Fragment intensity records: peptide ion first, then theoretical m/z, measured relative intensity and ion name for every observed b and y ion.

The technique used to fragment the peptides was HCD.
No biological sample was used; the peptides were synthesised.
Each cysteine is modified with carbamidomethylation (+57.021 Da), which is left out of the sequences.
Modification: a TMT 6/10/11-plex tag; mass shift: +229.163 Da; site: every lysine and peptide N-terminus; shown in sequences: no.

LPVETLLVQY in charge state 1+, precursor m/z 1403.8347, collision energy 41
182.081	20	y1
310.140	20	y2
343.254	999	b1
409.208	220	y3
440.307	190	b2
522.292	90	y4
539.375	160	b3
668.418	559	b4
769.466	460	b5
882.550	180	b6
995.634	50	b7

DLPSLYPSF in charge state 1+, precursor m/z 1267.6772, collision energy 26
345.197	50	b1
350.171	30	y3
458.281	150	b2
513.234	20	y4
555.334	20	b3
642.366	90	b4
755.450	400	b5
810.403	90	y7
918.513	999	b6
923.487	30	y8
1015.566	20	b7
1102.598	50	b8

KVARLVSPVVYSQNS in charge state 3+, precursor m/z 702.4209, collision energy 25
106.050	20	y1
220.093	270	y2
348.151	110	y3
435.183	150	y4
563.397	50	b6²⁺
598.247	100	y5
606.913	70	b7²⁺
704.974	380	b9²⁺
754.508	999	b10²⁺
836.040	709	b11²⁺
879.556	390	b12²⁺
943.585	340	b13²⁺
1000.607	10	b14²⁺

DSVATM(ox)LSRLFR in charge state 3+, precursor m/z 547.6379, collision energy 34
175.119	999	y1
296.190	109	y4²⁺
322.187	119	y2
339.706	76	y5²⁺
345.197	271	b1
396.248	163	y6²⁺
432.229	195	b2
435.271	174	y3
531.298	554	b3
602.335	619	b4
603.821	174	b9²⁺
605.342	43	y10²⁺
648.858	185	y11²⁺
660.363	217	b10²⁺
678.405	33	y5
703.382	282	b5
733.897	391	b11²⁺
850.418	87	b6

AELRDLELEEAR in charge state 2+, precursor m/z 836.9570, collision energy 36
175.119	589	y1
246.156	999	y2
301.207	90	b1
375.199	230	y3
430.250	200	b2
504.241	40	y4
528.798	80	b7²⁺
543.334	60	b3
585.340	40	b8²⁺
617.325	260	y5
622.336	370	y10²⁺
649.861	110	b9²⁺
686.857	30	y11²⁺
699.435	100	b4
714.383	200	b10²⁺
746.368	60	y6
749.901	180	b11²⁺
814.462	280	b5
859.452	420	y7
927.546	30	b6
974.479	200	y8
1056.589	190	b7
1169.673	40	b8
1243.664	40	y10
1298.715	200	b9
1427.758	350	b10
1498.795	170	b11

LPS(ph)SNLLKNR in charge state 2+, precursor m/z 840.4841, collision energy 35
175.119	120	y1
289.162	30	y2
343.254	999	b1
440.307	30	b2
646.420	40	y3
759.504	20	y4
872.588	30	y5
986.631	20	y6
1073.663	50	y7

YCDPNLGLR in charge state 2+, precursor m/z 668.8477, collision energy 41
175.119	240	y1
288.203	20	y2
345.224	40	y3
393.234	130	b1
458.309	40	y4
553.264	90	b2
572.352	10	y5
668.291	509	b3
669.404	999	y6
765.344	20	b4
879.387	140	b5
944.462	20	y8
992.471	20	b6
1049.492	30	b7

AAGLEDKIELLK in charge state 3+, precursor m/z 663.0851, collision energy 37
301.207	210	b1
372.244	120	b2
376.276	310	y1
429.266	70	b3
489.360	190	y2
542.350	80	b4
572.342	260	b7²⁺
601.418	999	y6²⁺
602.444	270	y3
628.884	200	b8²⁺
658.931	150	y7²⁺
671.393	110	b5
693.406	370	b9²⁺
723.453	50	y8²⁺
731.486	220	y4
749.948	200	b10²⁺
779.995	30	y9²⁺
786.419	509	b6
806.490	220	b11²⁺
808.505	150	y10²⁺
844.024	310	y11²⁺

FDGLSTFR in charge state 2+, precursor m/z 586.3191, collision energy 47
175.119	999	y1
322.187	170	y2
377.239	200	b1
423.235	60	y3
492.266	589	b2
510.267	70	y4
549.287	739	b3
623.351	30	y5
662.371	360	b4
680.373	460	y6
749.403	140	b5
795.400	60	y7
850.451	20	b6

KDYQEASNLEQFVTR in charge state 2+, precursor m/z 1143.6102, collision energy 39
175.119	759	y1
276.167	140	y2
522.303	210	y4
587.428	350	b1
640.848	310	b7²⁺
650.362	509	y5
697.869	709	b8²⁺
702.455	999	b2
754.411	180	b9²⁺
779.405	110	y6
818.933	300	b10²⁺
865.518	130	b3
882.962	90	b11²⁺
892.489	140	y7
993.577	250	b4
1006.532	100	y8
1093.564	80	y9
1122.620	390	b5
1164.601	340	y10
1193.657	160	b6
1280.689	120	b7
1293.643	150	y11
1394.732	240	b8
1584.765	509	y13
1699.792	100	y14

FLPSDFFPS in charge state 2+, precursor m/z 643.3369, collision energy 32
203.103	999	y2
350.171	50	y3
377.239	80	b1
490.323	310	b2
674.407	20	b4
789.434	719	b5
936.503	639	b6
1083.571	450	b7